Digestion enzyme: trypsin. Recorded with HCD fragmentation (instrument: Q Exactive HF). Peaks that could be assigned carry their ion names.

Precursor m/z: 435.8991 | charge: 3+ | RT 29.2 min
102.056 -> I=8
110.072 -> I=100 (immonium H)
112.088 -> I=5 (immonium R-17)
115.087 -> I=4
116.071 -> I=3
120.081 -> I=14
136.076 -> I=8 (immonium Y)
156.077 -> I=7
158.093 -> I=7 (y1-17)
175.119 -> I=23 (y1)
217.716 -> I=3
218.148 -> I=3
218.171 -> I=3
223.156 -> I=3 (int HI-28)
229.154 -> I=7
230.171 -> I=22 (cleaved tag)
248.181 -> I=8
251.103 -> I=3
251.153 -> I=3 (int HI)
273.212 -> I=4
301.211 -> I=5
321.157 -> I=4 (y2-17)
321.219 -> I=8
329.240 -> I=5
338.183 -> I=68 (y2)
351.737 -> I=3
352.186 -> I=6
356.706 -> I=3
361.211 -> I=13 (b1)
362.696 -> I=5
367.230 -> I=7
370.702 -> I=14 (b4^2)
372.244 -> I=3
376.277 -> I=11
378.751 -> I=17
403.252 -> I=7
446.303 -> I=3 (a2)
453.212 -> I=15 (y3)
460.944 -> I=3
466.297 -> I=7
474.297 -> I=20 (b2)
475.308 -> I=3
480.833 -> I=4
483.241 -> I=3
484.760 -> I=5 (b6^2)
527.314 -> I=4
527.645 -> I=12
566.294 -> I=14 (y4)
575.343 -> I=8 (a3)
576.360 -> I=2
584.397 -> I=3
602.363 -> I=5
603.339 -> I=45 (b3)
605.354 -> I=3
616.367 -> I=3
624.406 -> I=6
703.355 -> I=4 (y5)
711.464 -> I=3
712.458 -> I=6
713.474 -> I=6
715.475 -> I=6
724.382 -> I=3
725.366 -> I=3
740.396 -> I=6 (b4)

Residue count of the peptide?
A total of 8 residues.

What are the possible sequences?
[TMT6plex]-MLQ[Deamidated]HIDYR
Certainty: 99%

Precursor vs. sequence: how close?
Calc. m/z 435.8989, error +0.4 ppm.

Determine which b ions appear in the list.
b1, b2, b3, b4 and b6.

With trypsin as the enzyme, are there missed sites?
It has none.